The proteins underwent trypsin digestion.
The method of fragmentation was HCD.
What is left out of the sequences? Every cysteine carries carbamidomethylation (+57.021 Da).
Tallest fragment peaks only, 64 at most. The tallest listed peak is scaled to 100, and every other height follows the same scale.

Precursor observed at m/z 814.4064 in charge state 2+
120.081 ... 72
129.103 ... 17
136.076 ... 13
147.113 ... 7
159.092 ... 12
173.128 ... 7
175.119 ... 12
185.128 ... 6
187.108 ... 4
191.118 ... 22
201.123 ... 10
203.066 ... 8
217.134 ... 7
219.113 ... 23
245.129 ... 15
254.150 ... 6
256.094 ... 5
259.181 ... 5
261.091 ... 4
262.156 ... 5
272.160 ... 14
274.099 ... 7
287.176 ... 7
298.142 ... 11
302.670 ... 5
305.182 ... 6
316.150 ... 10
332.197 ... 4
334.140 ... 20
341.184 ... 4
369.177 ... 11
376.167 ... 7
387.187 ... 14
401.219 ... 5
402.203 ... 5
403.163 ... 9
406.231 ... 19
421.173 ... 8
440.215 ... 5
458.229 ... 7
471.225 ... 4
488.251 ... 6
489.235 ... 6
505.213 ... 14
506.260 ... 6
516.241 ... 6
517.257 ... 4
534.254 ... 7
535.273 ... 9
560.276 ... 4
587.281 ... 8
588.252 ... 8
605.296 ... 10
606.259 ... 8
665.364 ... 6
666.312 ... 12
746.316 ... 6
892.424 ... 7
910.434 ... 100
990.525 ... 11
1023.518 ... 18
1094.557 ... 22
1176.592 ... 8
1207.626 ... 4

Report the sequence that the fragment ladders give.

The precursor ion (m/z 814.4064, charge 2+) has a neutral mass of 1626.798 Da.

y ladder (C-terminus first), start = water + proton (19.018):
y1 147.113: +128.095 = K
y3 305.182: +158.069 = a gap that could be A + S, or G + T
y4 406.231: +101.049 = T
y5 535.273: +129.042 = E
y6 666.312: +131.039 = M
y8 910.434: +244.122 = a gap that could be F + P, or L/I + M
y9 1023.518: +113.084 = L/I
y10 1094.557: +71.039 = A
Remaining mass between the last y ion and MH+: 533.25 = a gap that this step does not resolve

The b-ion series, read from the N-terminus, with a start of 1.007 (one proton):
b2 219.113: +218.106 = a gap that could be A + F
b3 334.140: +115.027 = D
b4 421.173: +87.033 = S
b5 534.254: +113.081 = L/I
b6 605.296: +71.042 = A

From these steps alone: <gap 218.106>DSLAL<gap 244.122>MET<gap 158.069>K. I and L are not distinguished.

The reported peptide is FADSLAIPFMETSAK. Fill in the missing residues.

- FA: calculated 218.106, observed 218.106
- PF: calculated 244.121, observed 244.122
- SA: calculated 158.069, observed 158.069
Total: 1626.796 Da calculated, 1626.798 Da from the precursor.

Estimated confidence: 99%
Annotation:
m/z 147.113: y1 +K
m/z 305.182: y3 +SA
m/z 406.231: y4 +T
m/z 535.273: y5 +E
m/z 666.312: y6 +M
m/z 910.434: y8 +PF
m/z 1023.518: y9 +I
m/z 1094.557: y10 +A
m/z 219.113: b2 +FA
m/z 334.140: b3 +D
m/z 421.173: b4 +S
m/z 534.254: b5 +L
m/z 605.296: b6 +A
m/z 129.103: y1-H2O
m/z 201.123: y2-NH3
m/z 517.257: y5-H2O
m/z 892.424: y8-H2O
m/z 403.163: b4-H2O
m/z 516.241: b5-H2O
m/z 587.281: b6-H2O
m/z 191.118: a2
m/z 506.260: a5
m/z 185.128: internal LA
m/z 203.066: internal DS
m/z 217.134: internal PF-CO
m/z 245.129: internal PF
m/z 254.150: internal SLA-H2O
m/z 261.091: internal ME
m/z 272.160: internal SLA
m/z 298.142: internal DSL-H2O
m/z 316.150: internal DSL
m/z 376.167: internal PFM
m/z 387.187: internal ADSL
m/z 505.213: internal PFME
m/z 606.259: internal PFMET
m/z 120.081: imm. F